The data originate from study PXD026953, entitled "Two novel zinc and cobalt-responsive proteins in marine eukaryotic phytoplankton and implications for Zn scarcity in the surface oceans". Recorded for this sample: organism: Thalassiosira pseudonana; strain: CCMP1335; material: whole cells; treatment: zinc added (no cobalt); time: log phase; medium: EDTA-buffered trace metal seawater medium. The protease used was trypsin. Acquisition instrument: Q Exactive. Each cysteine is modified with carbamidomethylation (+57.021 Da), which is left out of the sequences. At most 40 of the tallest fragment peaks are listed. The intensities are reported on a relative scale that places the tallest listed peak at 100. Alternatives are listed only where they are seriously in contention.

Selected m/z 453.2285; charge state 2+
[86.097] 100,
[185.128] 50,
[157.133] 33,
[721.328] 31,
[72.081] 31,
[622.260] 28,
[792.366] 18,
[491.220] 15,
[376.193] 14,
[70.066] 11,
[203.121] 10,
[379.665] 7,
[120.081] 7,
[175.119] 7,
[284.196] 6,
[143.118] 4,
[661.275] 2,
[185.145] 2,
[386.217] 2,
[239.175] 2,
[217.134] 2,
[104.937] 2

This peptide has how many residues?
It has 8 residues.

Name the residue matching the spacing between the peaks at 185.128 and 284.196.
For a gap of 99.068, the match is valine (V), with residue mass 99.068.

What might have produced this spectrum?
IAVMDSNR
Est. probability: 0.99
Alternatives: none in contention

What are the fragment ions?
72.081 [immonium V], 86.097 [immonium L/I], 157.133 [a2], 175.119 [y1], 185.128 [b2], 284.196 [b3], 376.193 [y3], 491.220 [y4], 622.260 [y5], 721.328 [y6], 792.366 [y7]